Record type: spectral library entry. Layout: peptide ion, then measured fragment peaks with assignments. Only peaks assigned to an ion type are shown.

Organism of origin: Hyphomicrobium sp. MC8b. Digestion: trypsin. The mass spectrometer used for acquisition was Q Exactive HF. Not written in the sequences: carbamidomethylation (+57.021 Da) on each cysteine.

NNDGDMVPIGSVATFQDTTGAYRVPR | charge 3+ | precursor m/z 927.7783
  1018.532; 100 y19^2
  1020.555; 23 y9
  1010.027; 15 y19-NH3^2
  1068.066; 10 y20^2
  1009.535; 9 y19-H2O^2
  272.172; 9 y2
  229.093; 9 b2
  1133.591; 9 y21^2
  913.465; 8 y17^2
  499.144; 8 b5-NH3
  516.170; 7 b5
  212.067; 6 b2-NH3
  1277.629; 6 y24^2 iso1
  1003.535; 5 y9-NH3
  288.082; 5 internal DGD
  1219.608; 5 y23^2
  327.094; 5 b3-NH3
  1118.554; 5 y10-NH3
  211.145; 5 internal PI
  1393.679; 5 y12-NH3
  1246.625; 5 y11-NH3
  337.188; 5 y5-NH3^2
  510.783; 4 y9^2
  1494.721; 4 y13-NH3
  402.126; 4 internal NDGD
  756.387; 4 y13^2
  791.900; 4 y14^2
  268.166; 4 internal PIG
  1565.761; 4 y14-NH3
  355.196; 4 internal PIGS
  729.251; 3 b7-NH3
  525.300; 3 internal PIGSVA
  344.119; 3 b3
  1808.891; 3 y17-NH3
  1277.124; 3 y24^2
  884.952; 3 y16^2
  384.115; 2 b4-NH3
  304.095; 2 internal GDM
  371.238; 2 y3
  970.005; 2 y18^2
  630.184; 2 b6-NH3
  230.076; 2 internal ND
Certainty: near certain, 99%

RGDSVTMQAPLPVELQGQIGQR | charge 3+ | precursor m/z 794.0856
  1224.667; 100 y11
  1128.586; 75 a11
  946.439; 73 b9
  658.363; 59 y6
  1156.576; 57 b11
  1028.546; 51 y9
  918.444; 50 a9
  169.133; 48 internal PV-CO
  786.419; 45 y7
  899.504; 42 y8
  326.172; 37 internal PVE
  875.402; 36 b8
  197.128; 29 internal PV
  616.304; 29 b6
  1434.799; 29 y13
  360.198; 23 y3
  598.294; 20 b6-H2O
  183.149; 20 internal PL-CO
  747.342; 19 b7
  1127.617; 17 y10
  175.119; 17 y1
  473.281; 14 y4
  847.409; 12 a8
  473.723; 12 b9^2
  515.259; 12 b5
  329.156; 11 b3
  365.173; 9 b7-H2O^2
  260.106; 9 internal MQ
  211.144; 8 internal PL
  439.254; 8 internal LPVE
  438.204; 7 b8^2
  612.837; 7 y11^2
  186.088; 7 internal QG
  719.351; 7 a7
  1337.752; 7 y12
  641.340; 6 y6-NH3
  1481.729; 6 b14
  567.312; 6 internal PVELQ
  1043.492; 6 b10
  242.151; 6 internal LQ
  1011.524; 5 y9-NH3
  601.342; 5 y5
  416.185; 5 b4
  522.252; 5 b10^2
  374.178; 3 b7^2
  299.650; 3 b6-H2O^2
  169.098; 3 internal AP
  1010.541; 3 y9-H2O
  929.416; 3 b9-NH3
  1206.652; 3 y11-H2O
  299.173; 3 internal LQG
Certainty: near certain, 99%

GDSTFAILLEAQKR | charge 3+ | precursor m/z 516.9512
  120.081; 100 imm. F
  744.436; 95 y6
  857.521; 85 y7
  631.353; 83 y5
  175.119; 71 y1
  502.310; 58 y4
  157.134; 44 internal AI-CO
  219.113; 37 internal FA
  173.056; 31 b2
  185.129; 29 internal AI
  199.181; 27 internal IL-CO
  970.607; 23 y8
  318.145; 22 internal STF-H2O
  191.118; 21 internal FA-CO
  221.128; 21 internal TF-CO
  145.061; 20 a2
  332.196; 17 internal FAI
  249.124; 17 internal TF
  227.176; 16 internal IL
  171.076; 16 internal ST-H2O
  1041.644; 16 y9
  320.161; 13 internal TFA
  303.214; 12 y2
  429.265; 12 y7^2
  372.722; 11 y6^2
  298.213; 11 internal AIL
  286.187; 11 y2-NH3
  407.192; 9 internal STFA
  336.156; 9 internal STF
  242.078; 8 b3-H2O
  161.092; 8 internal ST-CO
  613.343; 8 y5-H2O
  431.273; 8 y3
  727.409; 7 y6-NH3
  189.087; 6 internal ST
  485.806; 6 y8^2
  680.379; 6 y12-NH3^2
  614.326; 6 y5-NH3
Certainty: near certain, 99%